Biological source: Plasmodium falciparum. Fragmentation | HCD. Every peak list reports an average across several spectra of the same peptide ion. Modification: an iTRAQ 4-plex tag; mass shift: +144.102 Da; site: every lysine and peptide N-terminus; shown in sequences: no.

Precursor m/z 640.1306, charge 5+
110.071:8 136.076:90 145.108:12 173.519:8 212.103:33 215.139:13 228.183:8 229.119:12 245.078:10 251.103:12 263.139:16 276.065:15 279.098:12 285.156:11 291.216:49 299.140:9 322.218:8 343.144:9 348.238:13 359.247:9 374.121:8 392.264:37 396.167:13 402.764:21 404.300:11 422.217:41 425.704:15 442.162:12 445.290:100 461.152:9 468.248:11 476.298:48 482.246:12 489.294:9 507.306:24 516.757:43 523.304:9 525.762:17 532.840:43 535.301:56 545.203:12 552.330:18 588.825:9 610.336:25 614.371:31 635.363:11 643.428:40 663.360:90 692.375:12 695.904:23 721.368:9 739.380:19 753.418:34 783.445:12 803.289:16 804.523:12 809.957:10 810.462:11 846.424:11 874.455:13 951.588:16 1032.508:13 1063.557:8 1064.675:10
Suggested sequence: YNIQPNMSDEEIIDYYLFSKPGK, probability 0.99
Mods: only the fixed ones; Cleavages seen: 15 of 22; Protein match: Adenosine deaminase (ADA, Q8IJA9); Organism: Plasmodium falciparum
Assigned peaks: 136.076: imm. Y, 145.108: intact tag, 212.103: int. PN, 229.119: int. ID, 245.078: int. DE, 251.103: int. DY-CO, 279.098: int. DY, 291.216: y1, 343.144: int. PNM, 348.238: y2, 359.247: y4^2+, 374.121: int. DEE, 402.764: y5^2+, 422.217: b2, 442.162: int. DYY, 445.290: y3, 461.152: int. SDEE, 476.298: y6^2+, 507.306: a3, 532.840: y7^2+, 535.301: b3, 545.203: int. PNMSD, 614.371: y8^2+, 635.363: a4, 663.360: b4, 695.904: y9^2+, 753.418: y10^2+, 804.523: y5, 809.957: y11^2+, 810.462: y11^2+ isotope, 874.455: b6, 951.588: y6, 1064.675: y7